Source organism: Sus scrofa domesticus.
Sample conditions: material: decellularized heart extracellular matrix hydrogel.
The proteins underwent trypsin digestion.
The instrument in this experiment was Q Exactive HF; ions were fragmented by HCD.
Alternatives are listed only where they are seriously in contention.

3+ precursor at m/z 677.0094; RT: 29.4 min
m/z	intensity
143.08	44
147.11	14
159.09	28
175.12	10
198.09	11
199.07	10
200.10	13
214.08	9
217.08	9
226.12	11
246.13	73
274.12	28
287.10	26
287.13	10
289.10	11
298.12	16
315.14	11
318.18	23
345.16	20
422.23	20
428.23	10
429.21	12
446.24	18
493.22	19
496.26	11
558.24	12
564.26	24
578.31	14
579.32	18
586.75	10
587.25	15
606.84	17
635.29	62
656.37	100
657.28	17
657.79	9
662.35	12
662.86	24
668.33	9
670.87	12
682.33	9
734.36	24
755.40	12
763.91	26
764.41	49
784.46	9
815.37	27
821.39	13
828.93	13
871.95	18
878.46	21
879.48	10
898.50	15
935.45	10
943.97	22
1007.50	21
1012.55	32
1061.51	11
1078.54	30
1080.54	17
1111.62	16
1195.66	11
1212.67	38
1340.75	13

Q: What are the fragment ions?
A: 147.11 y1 +K, 318.18 y3 +GN, 446.24 y4 +Q, 656.37 y6 +PI, 784.46 y7 +K, 898.50 y8 +N, 1012.55 y9 +N, 1111.62 y10 +V, 1212.67 y11 +T, 606.84 y11++, 670.87 y12++ +Q, 763.91 y13++ +W, 871.95 y15++ +SE, 943.97 y17++ +GS, 143.08 b2 +AA, 200.10 b3 +G, 287.13 b4 +S, 428.23 y4-H2O, 429.21 y4-NH3, 662.35 y12-NH3++, 755.40 y13-NH3++, 935.45 y17-NH3++, 199.07 int SE-H2O, 217.08 int SE, 315.14 int WQ, 159.09 W immonium

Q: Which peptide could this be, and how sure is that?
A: AAGSSEWQTVNNKPIQGNK
Confidence: 99%

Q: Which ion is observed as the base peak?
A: The signal at m/z 656.37 is annotated y6: the last 6 residues (PIQGNK), charge 1+.